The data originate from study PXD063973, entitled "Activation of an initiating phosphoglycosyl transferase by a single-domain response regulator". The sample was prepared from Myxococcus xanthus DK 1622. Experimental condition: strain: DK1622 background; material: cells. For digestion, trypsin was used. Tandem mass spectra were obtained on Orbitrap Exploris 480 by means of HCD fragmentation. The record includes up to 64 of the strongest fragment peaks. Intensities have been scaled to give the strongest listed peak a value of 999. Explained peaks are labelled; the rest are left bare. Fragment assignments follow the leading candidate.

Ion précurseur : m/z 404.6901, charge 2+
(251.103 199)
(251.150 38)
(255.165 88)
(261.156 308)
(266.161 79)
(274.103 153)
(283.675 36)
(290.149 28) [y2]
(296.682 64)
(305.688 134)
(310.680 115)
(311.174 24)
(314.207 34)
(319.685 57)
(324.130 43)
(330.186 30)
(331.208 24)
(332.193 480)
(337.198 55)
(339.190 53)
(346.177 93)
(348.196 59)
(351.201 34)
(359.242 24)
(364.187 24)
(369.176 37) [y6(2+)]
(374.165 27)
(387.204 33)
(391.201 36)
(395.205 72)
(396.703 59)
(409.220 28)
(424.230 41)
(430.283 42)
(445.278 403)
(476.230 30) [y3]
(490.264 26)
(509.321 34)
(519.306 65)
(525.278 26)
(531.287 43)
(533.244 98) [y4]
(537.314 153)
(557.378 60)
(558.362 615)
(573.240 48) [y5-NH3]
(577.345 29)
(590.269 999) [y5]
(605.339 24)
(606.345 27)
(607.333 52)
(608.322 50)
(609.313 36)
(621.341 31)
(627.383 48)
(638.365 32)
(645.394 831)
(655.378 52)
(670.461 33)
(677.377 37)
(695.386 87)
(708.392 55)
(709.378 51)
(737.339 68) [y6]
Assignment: AFGGWDR (0.98)
Error: -0.9 ppm
Backbone bonds with an ion: 5 of 6
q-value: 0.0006
Organism: Myxococcus xanthus
Precursor neutral mass: 807.366 Da
Residues whose order the peaks leave open: D6-R7
Apparently also in the isolation window: YSLLAGGK/2 at m/z 404.73, with b2 251.103, y3 261.156, y4 332.193, b3 364.187, y5 445.278, y6 558.362, y7 645.394